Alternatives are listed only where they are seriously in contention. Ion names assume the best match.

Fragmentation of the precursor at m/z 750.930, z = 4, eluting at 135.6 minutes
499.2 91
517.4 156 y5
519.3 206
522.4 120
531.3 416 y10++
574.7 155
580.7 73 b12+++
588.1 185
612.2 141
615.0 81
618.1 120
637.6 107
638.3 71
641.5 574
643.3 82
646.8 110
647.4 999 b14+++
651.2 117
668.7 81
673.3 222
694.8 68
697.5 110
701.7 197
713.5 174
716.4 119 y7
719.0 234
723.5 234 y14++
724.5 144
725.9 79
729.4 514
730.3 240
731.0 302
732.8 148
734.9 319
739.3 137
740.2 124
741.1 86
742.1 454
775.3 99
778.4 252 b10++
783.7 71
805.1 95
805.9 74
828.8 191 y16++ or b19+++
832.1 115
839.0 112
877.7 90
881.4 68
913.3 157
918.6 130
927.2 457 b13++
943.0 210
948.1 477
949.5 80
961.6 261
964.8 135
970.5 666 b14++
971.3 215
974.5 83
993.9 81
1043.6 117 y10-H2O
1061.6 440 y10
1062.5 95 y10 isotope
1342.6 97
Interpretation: [+229.1629]-SLPPHQK[+229.1629]VPLPSLSPTM[+15.9949]QAGTIAR (98%)
Modified residues: a TMT 6/10/11-plex tag on the N-terminus, a TMT 6/10/11-plex tag on K7 and oxidation on M17; Backbone bonds with an ion: 6 of 23; From protein: Dihydrolipoyllysine-residue acetyltransferase component of pyruvate dehydrogenase complex, mitochondrial (Dlat, P08461); Residues: 78-101; Precursor neutral mass: 2999.691 Da; Peptide ends: one end was not made by the enzyme

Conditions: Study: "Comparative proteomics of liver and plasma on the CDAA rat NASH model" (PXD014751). Organism of origin: Rattus norvegicus. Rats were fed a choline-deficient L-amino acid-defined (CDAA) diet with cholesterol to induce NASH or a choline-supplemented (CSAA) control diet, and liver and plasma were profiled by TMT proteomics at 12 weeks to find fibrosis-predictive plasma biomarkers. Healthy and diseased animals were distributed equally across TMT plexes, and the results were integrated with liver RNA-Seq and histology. Sample details: strain: Han Wistar (RjHan:WI); time: 12 weeks on diet; diet: CDAA and CSAA animals mixed in one TMT plex. Peptides were produced with trypsin as the protease. Spectra were acquired by CID fragmentation; the instrument was Orbitrap Fusion Lumos. The fragment scans are low resolution (about ±0.5 m/z).